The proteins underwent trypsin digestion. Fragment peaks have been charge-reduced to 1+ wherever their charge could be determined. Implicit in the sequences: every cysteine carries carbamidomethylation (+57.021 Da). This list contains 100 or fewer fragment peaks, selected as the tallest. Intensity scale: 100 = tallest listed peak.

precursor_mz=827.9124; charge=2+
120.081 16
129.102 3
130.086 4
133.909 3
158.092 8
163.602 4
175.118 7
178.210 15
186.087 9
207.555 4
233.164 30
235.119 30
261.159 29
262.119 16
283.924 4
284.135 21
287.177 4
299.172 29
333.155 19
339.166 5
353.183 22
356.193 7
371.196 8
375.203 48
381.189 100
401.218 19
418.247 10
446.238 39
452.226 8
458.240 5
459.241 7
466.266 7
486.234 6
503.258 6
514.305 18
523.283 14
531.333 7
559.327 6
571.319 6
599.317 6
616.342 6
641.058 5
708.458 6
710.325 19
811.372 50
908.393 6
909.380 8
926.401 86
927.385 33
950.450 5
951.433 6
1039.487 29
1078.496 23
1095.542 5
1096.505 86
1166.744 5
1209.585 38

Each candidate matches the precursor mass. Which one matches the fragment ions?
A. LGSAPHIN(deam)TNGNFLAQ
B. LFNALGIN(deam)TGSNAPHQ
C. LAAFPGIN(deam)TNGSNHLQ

It is B, LFNALGIN(deam)TGSNAPHQ.

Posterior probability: 0.99
Peak labels: 120.081 immonium F | 158.092 int NA-CO | 186.087 int NA | 233.164 a2 | 235.119 int PH | 261.159 b2 | 262.119 int FN | 284.135 y2 | 299.172 int NAL | 333.155 int FNA | 356.193 int NALG | 375.203 b3 | 381.189 y3 | 418.247 a4 | 446.238 b4 | 452.226 y4 | 531.333 a5 | 559.327 b5 | 599.317 b6-NH3 | 616.342 b6 | 710.325 y7 | 811.372 y8 | 908.393 y9-H2O | 909.380 y9-NH3 | 926.401 y9 | 1039.487 y10 | 1078.496 y11-H2O | 1096.505 y11 | 1209.585 y12